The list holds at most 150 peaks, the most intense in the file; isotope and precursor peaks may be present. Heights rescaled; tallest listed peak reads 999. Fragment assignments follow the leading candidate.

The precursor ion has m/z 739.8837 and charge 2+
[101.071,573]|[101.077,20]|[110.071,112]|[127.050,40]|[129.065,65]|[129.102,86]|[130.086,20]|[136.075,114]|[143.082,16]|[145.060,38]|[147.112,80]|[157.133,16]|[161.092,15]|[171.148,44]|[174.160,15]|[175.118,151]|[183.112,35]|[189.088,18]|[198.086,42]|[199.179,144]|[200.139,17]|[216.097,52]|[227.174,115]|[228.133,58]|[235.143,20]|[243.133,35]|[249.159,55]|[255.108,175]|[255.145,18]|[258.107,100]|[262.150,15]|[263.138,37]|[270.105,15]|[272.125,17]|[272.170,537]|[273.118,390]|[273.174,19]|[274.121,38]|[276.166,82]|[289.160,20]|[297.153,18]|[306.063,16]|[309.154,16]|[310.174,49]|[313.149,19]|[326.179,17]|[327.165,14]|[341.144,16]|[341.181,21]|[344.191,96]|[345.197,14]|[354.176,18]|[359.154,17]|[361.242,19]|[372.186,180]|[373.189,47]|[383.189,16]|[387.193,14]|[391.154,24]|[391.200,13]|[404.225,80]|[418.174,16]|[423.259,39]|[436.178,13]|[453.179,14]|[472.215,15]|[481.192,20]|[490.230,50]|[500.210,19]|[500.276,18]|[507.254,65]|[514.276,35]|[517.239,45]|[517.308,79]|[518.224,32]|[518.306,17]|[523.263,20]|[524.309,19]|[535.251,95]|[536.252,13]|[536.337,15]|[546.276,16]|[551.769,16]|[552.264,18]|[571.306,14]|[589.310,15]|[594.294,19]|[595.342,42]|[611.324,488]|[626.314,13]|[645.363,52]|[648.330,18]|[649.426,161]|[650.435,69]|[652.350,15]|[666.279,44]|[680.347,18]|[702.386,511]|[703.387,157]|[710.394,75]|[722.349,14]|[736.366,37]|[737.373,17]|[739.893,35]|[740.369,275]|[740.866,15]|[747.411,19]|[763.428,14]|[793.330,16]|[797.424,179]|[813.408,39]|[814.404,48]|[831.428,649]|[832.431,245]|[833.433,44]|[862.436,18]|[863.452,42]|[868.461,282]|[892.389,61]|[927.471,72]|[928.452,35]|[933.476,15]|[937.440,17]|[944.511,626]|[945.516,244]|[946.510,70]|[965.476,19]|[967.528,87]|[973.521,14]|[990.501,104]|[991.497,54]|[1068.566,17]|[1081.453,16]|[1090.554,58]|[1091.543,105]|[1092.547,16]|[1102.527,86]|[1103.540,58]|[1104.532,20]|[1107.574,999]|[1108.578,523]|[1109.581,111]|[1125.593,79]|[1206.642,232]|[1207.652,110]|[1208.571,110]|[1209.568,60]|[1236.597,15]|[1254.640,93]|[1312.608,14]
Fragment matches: y_1 +R at 175.12; y_2 +T at 276.17; y_3 +Q at 404.23; y_4 +L at 517.31; y_5 +Q at 645.36; y_6 +G at 702.39; y_7 +E at 831.43; y_8 +I at 944.51; y_9 +Y at 1107.57; y_10 +V at 1206.64; b_2 +GS at 145.06; b_3 +Q at 273.12; b_4 +V at 372.19; b_5 +Y at 535.25; b_6 +I at 648.33; y_3-NH3 at 387.19; y_4-NH3 at 500.28; y_7-NH3 at 814.40; y_9-NH3 at 1090.55; b_2-H2O at 127.05; b_3-H2O at 255.11; b_4-H2O at 354.18; b_5-H2O at 517.24; b_5-NH3 at 518.22; a_4 at 344.19; a_5 at 507.25; internal-SQ-H2O at 198.09; internal-QV-CO at 200.14; internal-SQ at 216.10; internal-QV at 228.13; internal-VY-CO at 235.14; internal-IE at 243.13; internal-VY at 263.14; Q immonium at 101.07; Y immonium at 136.08; b_3 M+1 at 274.12; a_4 M+1 at 345.20; b_4 M+1 at 373.19; y_4 M+1 at 518.31; b_5 M+1 at 536.25; y_6 M+1 at 703.39; y_7 M+1 at 832.43; y_7 M+2 at 833.43; y_8 M+1 at 945.52; y_9 M+1 at 1108.58; y_9 M+2 at 1109.58; y_10 M+1 at 1207.65
Match: GSQVYIEGQLQTR
ID confidence: 99%
Matched intensity: 57%; Source protein: Single-stranded DNA-binding protein (ssb, Q9KUW2); Residues: 75-87; Protein's organism: Vibrio cholerae

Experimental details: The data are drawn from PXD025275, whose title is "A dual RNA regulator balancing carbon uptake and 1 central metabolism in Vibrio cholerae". The sample was obtained from Vibrio cholerae O1 biovar El Tor str. N16961. Experimental condition: material: cell lysate immunoprecipitate; genotype: wild type with SPA-tagged vcdP over-expression plasmid; treatment: anti-FLAG pull-down; medium: LB; time: mid-log phase. Digestion enzyme: trypsin. Tandem mass spectra were obtained on Q Exactive Plus by means of HCD fragmentation.